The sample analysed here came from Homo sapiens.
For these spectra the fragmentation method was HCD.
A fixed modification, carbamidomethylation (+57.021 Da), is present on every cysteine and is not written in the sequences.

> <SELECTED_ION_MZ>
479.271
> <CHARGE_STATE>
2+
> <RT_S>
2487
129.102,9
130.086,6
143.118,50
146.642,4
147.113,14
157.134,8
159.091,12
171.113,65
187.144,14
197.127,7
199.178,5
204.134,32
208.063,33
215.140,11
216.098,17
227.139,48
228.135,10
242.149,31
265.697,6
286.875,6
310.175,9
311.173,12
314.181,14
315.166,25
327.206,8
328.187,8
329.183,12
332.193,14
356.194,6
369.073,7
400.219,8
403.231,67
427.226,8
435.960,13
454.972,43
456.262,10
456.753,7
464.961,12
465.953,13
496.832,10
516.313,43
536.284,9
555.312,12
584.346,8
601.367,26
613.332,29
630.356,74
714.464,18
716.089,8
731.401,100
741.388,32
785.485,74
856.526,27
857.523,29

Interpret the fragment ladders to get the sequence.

Converting the precursor at m/z 479.271 (2+) to neutral mass gives 956.527 Da.

y ions read from the C-terminal end; the starting point is water plus a proton (19.018):
y1 147.113: +128.095 = K
y2 204.134: +57.021 = G
y3 332.193: +128.059 = Q
y4 403.231: +71.038 = A
y5 516.313: +113.082 = L/I
y6 630.356: +114.043 = N
y7 731.401: +101.045 = T
From the last y ion up to MH+: 226.13 = residues left unassigned

b ladder (N-terminus first), start = proton (1.007):
b? 227.139: +226.132 = residues left unassigned
b? 328.187: +101.048 = T
b? 555.312: +227.125 = possibly A + R, or L/I + N, or Q + V (order not shown)

These steps get as far as (226.132 Da)TNLAQGK, leaving the gaps open. Each L may be isoleucine.

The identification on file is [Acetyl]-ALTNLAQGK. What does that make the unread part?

226.132 = [Acetyl]-AL (calculated 226.132)
The whole peptide comes to 956.529 Da, against 956.527 measured.

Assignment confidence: high
Labelled peaks: 129.102 [y1-H2O], 130.086 [y1-NH3], 147.113 [y1], 187.144 [internal LT-CO], 197.127 [internal LT-H2O], 204.134 [y2], 215.140 [internal LT], 216.098 [internal TN], 227.139 [b2], 228.135 [internal NL], 310.175 [b3-H2O], 311.173 [internal LTN-H2O], 314.181 [y3-H2O], 315.166 [y3-NH3], 328.187 [b3], 329.183 [internal LTN], 332.193 [y3], 400.219 [internal TNLA], 403.231 [y4], 427.226 [internal NLAQ], 516.313 [y5], 555.312 [b5], 613.332 [y6-NH3], 630.356 [y6], 731.401 [y7]